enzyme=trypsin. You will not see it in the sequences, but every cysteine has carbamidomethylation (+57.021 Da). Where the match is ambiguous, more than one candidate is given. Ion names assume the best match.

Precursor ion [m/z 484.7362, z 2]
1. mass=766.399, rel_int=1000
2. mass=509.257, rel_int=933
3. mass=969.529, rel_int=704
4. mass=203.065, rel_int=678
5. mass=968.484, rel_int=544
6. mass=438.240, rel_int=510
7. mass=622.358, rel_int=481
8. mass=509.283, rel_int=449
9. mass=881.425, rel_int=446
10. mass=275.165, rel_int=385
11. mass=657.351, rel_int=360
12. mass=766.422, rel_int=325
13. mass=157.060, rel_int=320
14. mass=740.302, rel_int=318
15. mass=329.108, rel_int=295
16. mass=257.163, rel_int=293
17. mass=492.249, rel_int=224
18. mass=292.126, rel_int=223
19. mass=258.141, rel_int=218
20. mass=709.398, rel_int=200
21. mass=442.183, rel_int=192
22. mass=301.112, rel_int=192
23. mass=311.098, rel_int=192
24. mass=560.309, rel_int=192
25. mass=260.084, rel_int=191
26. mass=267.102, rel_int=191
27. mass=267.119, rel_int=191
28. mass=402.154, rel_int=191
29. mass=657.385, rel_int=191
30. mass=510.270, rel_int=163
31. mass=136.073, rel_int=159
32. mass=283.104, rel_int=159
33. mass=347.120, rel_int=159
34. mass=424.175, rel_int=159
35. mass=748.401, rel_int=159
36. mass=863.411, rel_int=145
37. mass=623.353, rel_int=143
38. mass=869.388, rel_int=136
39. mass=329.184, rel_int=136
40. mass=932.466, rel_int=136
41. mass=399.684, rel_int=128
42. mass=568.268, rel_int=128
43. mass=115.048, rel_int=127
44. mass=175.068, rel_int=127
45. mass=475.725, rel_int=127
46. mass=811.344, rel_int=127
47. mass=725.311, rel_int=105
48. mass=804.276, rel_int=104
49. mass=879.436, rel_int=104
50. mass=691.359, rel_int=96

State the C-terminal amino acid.
The residue is lysine (K).

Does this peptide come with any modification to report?
Yes, modified as follows: deamidation on N2.

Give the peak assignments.
438.240 [y3 +YQK], 622.358 [y5 +IA], 709.398 [y6 +S], 766.399 [y7 +G], 881.425 [y8 +N[+0.9840]], 203.065 [b2 +SN[+0.9840]], 260.084 [b3 +G], 347.120 [b4 +S], 258.141 [y2-NH3], 492.249 [y4-NH3], 748.401 [y7-H2O], 863.411 [y8-H2O], 329.108 [b4-H2O], 175.068 [a2], 475.725 [prec-H2O^2+], 329.184 [internal GSIA], 136.073 [imm. Y]

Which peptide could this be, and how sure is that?
SN[+0.9840]GSIAYQK, good

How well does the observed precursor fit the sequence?
The mass error is -3.3 ppm, as the calculated m/z is 484.7378.